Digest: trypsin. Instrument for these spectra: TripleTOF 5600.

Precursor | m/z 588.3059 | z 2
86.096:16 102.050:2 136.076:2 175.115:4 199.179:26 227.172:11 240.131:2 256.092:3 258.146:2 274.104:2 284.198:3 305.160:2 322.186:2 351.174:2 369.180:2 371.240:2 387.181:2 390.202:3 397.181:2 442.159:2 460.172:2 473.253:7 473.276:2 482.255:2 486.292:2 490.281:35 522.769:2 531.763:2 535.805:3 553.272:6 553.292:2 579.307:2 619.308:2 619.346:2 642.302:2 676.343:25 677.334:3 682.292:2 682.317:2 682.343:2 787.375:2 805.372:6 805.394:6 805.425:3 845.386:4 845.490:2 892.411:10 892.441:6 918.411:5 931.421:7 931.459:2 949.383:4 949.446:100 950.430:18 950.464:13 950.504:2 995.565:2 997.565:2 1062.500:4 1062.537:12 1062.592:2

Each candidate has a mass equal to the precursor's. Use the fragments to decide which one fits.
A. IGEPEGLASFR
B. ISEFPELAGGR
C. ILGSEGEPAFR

C, which is ILGSEGEPAFR.

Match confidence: very high, 99%
Matched peaks: 322.19 y2, 490.28 y4, 619.31 y5, 676.34 y6, 805.39 y7, 892.41 y8, 949.45 y9, 1062.54 y10, 531.76 y10++, 227.17 b2, 284.20 b3, 305.16 y2-NH3, 473.25 y4-NH3, 787.38 y7-H2O, 931.42 y9-H2O, 522.77 y10-H2O++, 482.26 b5-H2O, 199.18 a2, 579.31 prec-H2O++, 256.09 int. GSE-H2O, 258.15 int. LGS, 274.10 int. GSE, 86.10 imm L/I